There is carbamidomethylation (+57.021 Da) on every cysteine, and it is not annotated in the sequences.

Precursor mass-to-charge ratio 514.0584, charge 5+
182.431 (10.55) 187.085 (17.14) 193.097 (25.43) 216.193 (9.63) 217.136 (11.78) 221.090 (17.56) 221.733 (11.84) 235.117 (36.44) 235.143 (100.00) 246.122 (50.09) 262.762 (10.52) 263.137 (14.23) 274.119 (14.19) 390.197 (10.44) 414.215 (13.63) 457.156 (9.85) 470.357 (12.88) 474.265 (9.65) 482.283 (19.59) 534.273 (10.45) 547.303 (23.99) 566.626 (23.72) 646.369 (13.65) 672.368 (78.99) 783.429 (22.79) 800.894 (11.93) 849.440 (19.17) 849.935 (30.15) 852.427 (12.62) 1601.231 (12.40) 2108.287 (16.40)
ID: YVSWGYLPHEDKYQKPTIEGR
Probability: 90%
Monoisotopic mass: 2565.2652 Da
Matched intensity: 68%
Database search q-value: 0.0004
Organism: Nitrospira moscoviensis
Ion assignments:
474.265 → y4
672.368 → y6
800.894 → y13++
534.273 → y13+++
849.440 → y14++
566.626 → y14+++
263.137 → b2
783.429 → y7-NH3
235.143 → a2
193.097 → internal-GY-CO
221.090 → internal-GY
235.117 → internal-PH
246.122 → internal-SW-CO
274.119 → internal-SW
849.935 → y14++ iso1

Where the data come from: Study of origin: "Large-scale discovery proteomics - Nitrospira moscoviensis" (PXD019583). The origin of the sample is Nitrospira moscoviensis. Conditions of this sample: run type: fraction series; strain: M-1; genome: NZ_CP011801.1; material: cells; medium: NOB mineral salts medium with nitrite; setting: membrane bioreactor, steady state; extract: soluble protein fraction, high pH reversed-phase fractionated; fraction: high pH fraction 8. Digestion enzyme: trypsin. MS/MS acquired on Q Exactive.